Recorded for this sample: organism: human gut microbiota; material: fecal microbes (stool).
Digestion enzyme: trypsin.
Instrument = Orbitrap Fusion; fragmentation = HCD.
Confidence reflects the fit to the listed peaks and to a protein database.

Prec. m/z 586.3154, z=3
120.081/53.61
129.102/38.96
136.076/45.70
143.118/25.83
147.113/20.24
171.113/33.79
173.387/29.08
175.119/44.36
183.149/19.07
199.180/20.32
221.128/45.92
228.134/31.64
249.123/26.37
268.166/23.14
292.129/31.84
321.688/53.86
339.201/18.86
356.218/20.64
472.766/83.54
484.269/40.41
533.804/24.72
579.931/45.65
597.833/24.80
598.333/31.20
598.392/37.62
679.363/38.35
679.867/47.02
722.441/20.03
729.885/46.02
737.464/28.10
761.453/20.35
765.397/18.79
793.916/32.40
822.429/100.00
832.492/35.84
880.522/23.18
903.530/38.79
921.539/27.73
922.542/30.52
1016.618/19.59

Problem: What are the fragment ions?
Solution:
175.119: y1 +R
321.688: y5++
484.269: y8++ +PID
533.804: y9++ +V
597.833: y10++ +Q
679.363: y11++ +Y
729.885: y12++ +T
793.916: y14++ +GA
822.429: y15++ +G
171.113: b2 +IG
228.134: b3 +G
143.118: a2
292.129: int YQ
136.076: imm. Y
598.333: y10++ isotope
679.867: y11++ isotope

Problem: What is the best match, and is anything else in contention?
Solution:
- IGGATYQVPIDVRPDR: 99%

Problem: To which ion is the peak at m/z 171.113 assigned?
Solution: You are looking at b2 at m/z 171.113, which corresponds to the first 2 residues (IG), charge 1+.

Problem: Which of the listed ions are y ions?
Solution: y1, y5, y8, y9, y10, y11, y12, y14 and y15.

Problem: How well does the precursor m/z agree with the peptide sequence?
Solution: The calculated m/z equals 586.3162; accordingly, the error equals -1.4 ppm.

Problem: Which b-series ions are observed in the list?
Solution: b2 and b3.